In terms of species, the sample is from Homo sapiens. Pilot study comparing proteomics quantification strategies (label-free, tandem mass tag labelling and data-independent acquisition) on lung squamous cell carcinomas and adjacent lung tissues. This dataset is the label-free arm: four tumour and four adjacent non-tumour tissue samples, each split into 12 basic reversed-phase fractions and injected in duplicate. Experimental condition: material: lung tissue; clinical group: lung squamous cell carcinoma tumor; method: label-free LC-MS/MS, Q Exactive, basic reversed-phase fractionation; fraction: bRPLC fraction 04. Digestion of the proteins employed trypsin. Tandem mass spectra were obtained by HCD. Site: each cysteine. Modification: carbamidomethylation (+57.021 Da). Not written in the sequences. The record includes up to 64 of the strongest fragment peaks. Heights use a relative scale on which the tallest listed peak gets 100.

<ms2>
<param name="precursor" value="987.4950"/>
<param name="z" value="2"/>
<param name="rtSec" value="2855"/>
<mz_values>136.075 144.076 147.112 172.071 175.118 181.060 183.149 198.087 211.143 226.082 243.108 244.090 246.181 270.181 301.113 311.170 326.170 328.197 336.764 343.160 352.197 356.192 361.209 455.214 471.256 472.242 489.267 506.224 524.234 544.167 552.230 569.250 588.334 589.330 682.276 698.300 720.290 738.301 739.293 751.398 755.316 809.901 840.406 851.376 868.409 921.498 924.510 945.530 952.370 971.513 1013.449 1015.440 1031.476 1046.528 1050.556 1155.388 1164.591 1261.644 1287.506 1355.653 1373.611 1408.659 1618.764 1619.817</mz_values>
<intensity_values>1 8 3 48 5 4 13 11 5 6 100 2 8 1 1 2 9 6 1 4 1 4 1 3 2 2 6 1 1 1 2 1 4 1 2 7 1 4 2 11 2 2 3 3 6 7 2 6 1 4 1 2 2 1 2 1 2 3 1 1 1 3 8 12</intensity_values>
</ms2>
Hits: {"(+43.01)-QAIPLDENEGIYVQDVK": "99%"}
Modifications: carbamylation on the N-terminus
Chemical formula: C86H136N22O31
Calculated monoisotopic mass: 1972.9742 Da
Error: +0.6 ppm
Bond coverage: 12 of 16
Species: Homo sapiens
Residues the ladder does not order: P4-L5, D6-E7, N8-E9, G10-I11
Fragment annotation:
136.08,immonium Y
144.08,a1
147.11,y1
172.07,b1
183.15,internal IP-CO
211.14,internal IP
226.08,b2-NH3
243.11,b2
246.18,y2
301.11,internal NEG
326.17,internal PLD
328.20,a3
343.16,internal VQD
356.19,b3
361.21,y3
455.21,internal PLDE
471.26,y4-H2O
472.24,y4-NH3
489.27,y4
506.22,internal YVQD
588.33,y5
698.30,internal PLDENE
751.40,y6
809.90,y14++
921.50,y8
1164.59,y10
1408.66,y12